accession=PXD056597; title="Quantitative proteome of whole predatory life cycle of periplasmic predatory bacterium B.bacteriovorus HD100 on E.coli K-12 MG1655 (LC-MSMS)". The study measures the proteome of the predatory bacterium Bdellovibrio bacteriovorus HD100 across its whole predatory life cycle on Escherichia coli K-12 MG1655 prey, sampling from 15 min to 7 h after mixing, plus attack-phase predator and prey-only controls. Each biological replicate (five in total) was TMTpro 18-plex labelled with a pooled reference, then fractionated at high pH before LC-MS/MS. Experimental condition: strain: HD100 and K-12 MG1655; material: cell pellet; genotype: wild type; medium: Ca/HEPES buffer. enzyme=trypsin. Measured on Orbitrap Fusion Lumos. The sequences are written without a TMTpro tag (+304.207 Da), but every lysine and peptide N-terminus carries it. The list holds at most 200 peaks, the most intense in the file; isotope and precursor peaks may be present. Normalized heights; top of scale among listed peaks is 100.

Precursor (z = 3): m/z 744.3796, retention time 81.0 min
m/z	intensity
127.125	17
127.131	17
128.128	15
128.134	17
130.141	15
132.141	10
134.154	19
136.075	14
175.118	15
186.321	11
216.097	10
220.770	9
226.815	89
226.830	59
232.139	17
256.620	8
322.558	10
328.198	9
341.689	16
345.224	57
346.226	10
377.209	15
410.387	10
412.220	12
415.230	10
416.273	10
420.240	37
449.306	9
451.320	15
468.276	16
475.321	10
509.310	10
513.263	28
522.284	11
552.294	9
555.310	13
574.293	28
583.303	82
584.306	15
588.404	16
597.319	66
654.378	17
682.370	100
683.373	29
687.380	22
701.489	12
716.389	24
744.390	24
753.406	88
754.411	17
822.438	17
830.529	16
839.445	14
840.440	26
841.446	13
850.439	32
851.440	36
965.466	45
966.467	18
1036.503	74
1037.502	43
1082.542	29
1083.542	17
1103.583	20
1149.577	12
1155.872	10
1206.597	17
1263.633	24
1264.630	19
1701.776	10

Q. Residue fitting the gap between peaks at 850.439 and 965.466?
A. The gap is 115.027, which matches aspartate (D), residue mass 115.027.

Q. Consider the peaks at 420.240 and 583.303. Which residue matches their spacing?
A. The difference is 163.063, which corresponds to tyrosine (Y), residue mass 163.063.

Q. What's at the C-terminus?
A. Arginine [R].

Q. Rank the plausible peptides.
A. DYVASQGGLADYINDIGR
Conf.: 99%
Alternatives: n/a

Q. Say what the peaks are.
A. reporter (127.125); reporter (127.131); reporter (128.128); reporter (128.134); reporter (130.141); reporter (132.141); reporter (134.154); Y immonium (136.075); y1 (175.118); int(SQ) (216.097); y2 (232.139); y3-NH3 (328.198); y3 (345.224); y3 isotope (346.226); b1 (420.240); a2 (555.310); y5 (574.293); b2 (583.303); b2 isotope (584.306); a3 (654.378); b3 (682.370); b3 isotope (683.373); y6 (687.380); b4 (753.406); b4 isotope (754.411); b5 (840.440); b5 isotope (841.446); y7 (850.439); y8 (965.466); y8 isotope (966.467); y9 (1036.503); y9 isotope (1037.502); b8 (1082.542); b8 isotope (1083.542); y10 (1149.577); y11 (1206.597); y12 (1263.633); y12 isotope (1264.630)
Likely interfering peptide: VALIENAEFVEGSDK/3 at m/z 743.75, with y1 (451.320); b2 (475.321); b3 (588.404); b4 (701.489); b5 (830.529); y5 (839.445)